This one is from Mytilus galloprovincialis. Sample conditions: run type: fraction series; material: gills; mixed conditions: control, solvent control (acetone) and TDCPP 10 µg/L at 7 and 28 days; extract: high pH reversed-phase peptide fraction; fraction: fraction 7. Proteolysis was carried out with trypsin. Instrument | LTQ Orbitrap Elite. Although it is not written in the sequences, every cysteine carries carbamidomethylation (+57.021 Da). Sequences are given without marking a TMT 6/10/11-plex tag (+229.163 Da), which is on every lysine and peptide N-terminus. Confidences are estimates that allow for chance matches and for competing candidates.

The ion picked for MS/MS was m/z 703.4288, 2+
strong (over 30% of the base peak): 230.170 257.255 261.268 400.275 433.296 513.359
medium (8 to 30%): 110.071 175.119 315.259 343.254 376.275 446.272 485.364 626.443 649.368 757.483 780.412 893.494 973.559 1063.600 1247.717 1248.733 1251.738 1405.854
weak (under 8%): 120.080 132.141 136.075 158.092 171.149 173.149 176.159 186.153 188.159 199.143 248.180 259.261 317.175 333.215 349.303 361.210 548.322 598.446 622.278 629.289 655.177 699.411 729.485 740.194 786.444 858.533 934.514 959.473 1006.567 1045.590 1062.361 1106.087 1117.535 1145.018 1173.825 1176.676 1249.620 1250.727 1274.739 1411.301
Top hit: IGIIMTDGK - 0.99
Theoretical neutral mass: 1404.8416 Da; Intensity explained: 53%; Backbone bonds with an ion: 8 of 8; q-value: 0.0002; From protein: VWFA domain-containing protein (MGAL_10B043752, A0A8B6BGT6); Position in protein: 133-141; Observed mass: 1404.843 Da; Stretches of unproven order: none
Peaks accounted for: [(376.28, "y1"), (433.30, "y2"), (548.32, "y3"), (649.37, "y4"), (780.41, "y5"), (893.49, "y6"), (1063.60, "y8"), (343.25, "b1"), (400.28, "b2"), (513.36, "b3"), (626.44, "b4"), (757.48, "b5"), (858.53, "b6"), (973.56, "b7"), (1045.59, "y8-H2O"), (315.26, "a1"), (485.36, "a3"), (598.45, "a4"), (729.49, "a5"), (1405.85, "precursor"), (230.17, "cleaved tag")]